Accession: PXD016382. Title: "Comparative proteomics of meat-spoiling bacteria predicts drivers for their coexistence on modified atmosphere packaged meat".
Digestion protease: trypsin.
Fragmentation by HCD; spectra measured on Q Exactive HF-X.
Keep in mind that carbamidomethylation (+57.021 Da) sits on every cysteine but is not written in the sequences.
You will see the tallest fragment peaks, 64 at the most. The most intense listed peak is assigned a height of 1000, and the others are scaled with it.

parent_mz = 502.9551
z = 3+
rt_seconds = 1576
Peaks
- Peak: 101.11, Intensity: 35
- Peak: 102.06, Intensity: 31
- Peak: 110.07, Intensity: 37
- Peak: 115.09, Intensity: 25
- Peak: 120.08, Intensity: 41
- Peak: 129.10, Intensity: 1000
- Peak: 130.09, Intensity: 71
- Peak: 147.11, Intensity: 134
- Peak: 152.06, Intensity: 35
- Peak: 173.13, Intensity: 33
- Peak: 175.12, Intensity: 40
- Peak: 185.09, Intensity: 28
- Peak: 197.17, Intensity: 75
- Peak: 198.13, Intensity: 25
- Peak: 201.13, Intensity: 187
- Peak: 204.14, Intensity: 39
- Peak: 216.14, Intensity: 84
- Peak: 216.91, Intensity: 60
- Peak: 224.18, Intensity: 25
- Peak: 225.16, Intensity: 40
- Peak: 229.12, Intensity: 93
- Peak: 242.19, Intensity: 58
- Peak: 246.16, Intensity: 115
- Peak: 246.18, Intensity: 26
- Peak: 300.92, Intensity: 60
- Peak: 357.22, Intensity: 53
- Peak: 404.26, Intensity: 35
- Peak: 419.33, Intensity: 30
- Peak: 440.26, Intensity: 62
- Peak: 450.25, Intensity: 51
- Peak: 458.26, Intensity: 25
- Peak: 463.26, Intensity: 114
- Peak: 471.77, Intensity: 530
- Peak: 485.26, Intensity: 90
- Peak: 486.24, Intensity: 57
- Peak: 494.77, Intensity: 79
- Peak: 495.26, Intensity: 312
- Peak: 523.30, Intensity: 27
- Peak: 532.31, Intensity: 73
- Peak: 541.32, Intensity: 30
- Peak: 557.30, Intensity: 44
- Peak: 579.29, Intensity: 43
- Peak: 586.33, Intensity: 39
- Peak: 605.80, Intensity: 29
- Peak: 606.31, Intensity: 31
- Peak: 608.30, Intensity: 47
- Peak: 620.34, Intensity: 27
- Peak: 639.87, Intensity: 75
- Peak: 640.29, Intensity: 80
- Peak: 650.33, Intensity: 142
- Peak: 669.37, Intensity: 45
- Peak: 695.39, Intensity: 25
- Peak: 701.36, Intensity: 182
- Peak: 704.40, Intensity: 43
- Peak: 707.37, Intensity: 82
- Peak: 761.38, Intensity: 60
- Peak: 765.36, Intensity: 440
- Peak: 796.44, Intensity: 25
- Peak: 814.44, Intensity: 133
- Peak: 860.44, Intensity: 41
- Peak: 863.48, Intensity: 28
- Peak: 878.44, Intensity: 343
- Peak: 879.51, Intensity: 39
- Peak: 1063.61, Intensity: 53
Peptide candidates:
1. VESKPSPLQHTVGK - 99%
Mods: none
Monoisotopic mass: 1505.8202 Da
Cleavages seen: 9 of 13
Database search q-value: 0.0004
Measured neutral mass: 1505.843 Da
Assigned peaks: y(1)-H2O 129.10, a(2) 201.13, y(1) 147.11, b(2) 229.12, b(7)-H2O 707.37, y(12)^2+ 639.87, y(10)^2+ 532.31, y(1)-NH3 130.09, y(8)^2+ 440.26, y(10) 1063.61, y(6) 669.37, y(13)^2+ 704.40, y(2) 204.14, y(8) 879.51, H immonium 110.07, K immonium 101.11, y(4) 404.26, E immonium 102.06, y(5) 541.32, y(5)-H2O 523.30, y(13)-H2O^2+ 695.39
Probably mixed in: KLDAEGM(ox)VK/2 at m/z 503.77, with b(2) 242.19, y(2) 246.18, b(3) 357.22, y(4) 450.25, b(5) 557.30, y(5) 579.29, y(6) 650.33, y(7) 765.36, y(8) 878.44